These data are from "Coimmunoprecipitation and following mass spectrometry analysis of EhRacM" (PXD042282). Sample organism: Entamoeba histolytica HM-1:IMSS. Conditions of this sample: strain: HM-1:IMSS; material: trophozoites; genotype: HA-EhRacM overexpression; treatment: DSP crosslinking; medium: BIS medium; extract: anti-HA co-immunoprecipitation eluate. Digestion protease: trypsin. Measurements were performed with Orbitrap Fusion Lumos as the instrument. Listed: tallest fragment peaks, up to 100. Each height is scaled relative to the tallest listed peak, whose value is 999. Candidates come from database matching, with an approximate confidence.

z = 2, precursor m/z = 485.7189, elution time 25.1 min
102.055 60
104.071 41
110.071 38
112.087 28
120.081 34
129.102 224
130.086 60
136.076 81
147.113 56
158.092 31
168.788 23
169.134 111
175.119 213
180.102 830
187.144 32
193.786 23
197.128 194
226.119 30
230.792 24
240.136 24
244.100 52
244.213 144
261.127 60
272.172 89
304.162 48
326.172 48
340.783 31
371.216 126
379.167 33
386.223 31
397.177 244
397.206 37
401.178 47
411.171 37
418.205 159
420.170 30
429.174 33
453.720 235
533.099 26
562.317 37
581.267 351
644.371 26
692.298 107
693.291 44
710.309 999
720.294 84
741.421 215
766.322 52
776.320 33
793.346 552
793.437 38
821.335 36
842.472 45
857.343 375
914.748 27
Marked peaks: y1 at 175.119, y2 at 304.162, y3 at 418.205, y4 at 581.267, y5 at 710.309, y6 at 857.343, y6^2 at 429.174, b2 at 261.127, y1-NH3 at 158.092, y3-NH3 at 401.178, y5-H2O at 692.298, y5-NH3 at 693.291, y6-CH4SO at 793.346, y6-CH4SO^2 at 397.177, y6-H2O^2 at 420.170, b2-CH4SO at 197.128, b3-CH4SO at 326.172, parent-CH4SO^2 at 453.720, imm. E at 102.055, imm. R-NH3 at 112.087, imm. Y at 136.076
Assignment: IM[+15.9949]EYNER
Estimated confidence: 99%
Molecular formula: C40H63N11O15S
Precursor error: +0.7 ppm
Share of listed intensity explained: 59%
Protein match: MIT domain protein (EHI_093860, C4LYH7)
Residues: 56-62
Precursor neutral mass: 969.423 Da